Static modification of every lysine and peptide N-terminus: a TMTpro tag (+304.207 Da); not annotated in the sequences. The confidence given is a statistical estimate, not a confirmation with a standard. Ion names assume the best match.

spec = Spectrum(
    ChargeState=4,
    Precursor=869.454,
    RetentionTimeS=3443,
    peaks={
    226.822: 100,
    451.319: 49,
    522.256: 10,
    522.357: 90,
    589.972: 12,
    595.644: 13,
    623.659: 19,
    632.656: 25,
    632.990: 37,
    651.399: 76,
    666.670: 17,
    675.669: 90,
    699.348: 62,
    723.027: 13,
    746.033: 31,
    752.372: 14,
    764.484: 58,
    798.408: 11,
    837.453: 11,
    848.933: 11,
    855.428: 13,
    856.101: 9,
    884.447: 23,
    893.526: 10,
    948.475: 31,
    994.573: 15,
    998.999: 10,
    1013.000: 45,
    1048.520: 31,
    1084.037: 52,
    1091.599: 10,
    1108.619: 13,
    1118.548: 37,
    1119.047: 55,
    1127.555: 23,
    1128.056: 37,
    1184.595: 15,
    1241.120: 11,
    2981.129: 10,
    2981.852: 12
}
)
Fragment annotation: {"451.319": "y_1 +K", "522.357": "y_2 +A", "651.399": "y_3 +E", "764.484": "y_4 +L", "893.526": "y_5 +E", "994.573": "y_6 +T", "1108.619": "y_7 +N", "522.256": "b_7²⁺", "798.408": "b_12²⁺", "848.933": "b_13²⁺ +T", "884.447": "b_14²⁺ +A", "589.972": "b_14³⁺", "948.475": "b_15²⁺ +Q", "632.656": "b_15³⁺", "1013.000": "b_16²⁺ +E", "675.669": "b_16³⁺", "1048.520": "b_17²⁺ +A", "699.348": "b_17³⁺", "1084.037": "b_18²⁺ +A", "723.027": "b_18³⁺", "1127.555": "b_19²⁺ +S", "1241.120": "b_21²⁺ +IN", "1091.599": "y_7-NH3", "1118.548": "b_19-H2O²⁺", "1119.047": "b_19-NH3²⁺", "632.990": "b_15³⁺+i", "1128.056": "b_19²⁺+i"}
Assignment: TQGEGHEVRPAETAQEAASINTELEAK (0.99)
Modifications: only the fixed ones | Calculated mass: 3473.7883 Da | Intensity explained: 77% | Bonds covered: 16 of 26 | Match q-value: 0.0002 | Protein: ABC-type multidrug transporter with fused ATPase and permease domains (Bd2583, Q6MK31) | Location: 615-641 | Protein's organism: Bdellovibrio bacteriovorus | Measured neutral mass: 3473.787 Da

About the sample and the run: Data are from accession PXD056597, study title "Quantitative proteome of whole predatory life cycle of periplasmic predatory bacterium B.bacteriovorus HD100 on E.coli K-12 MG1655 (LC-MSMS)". The origin of the sample is Bdellovibrio bacteriovorus HD100. The peptides result from digestion with trypsin. Acquired on Orbitrap Fusion Lumos.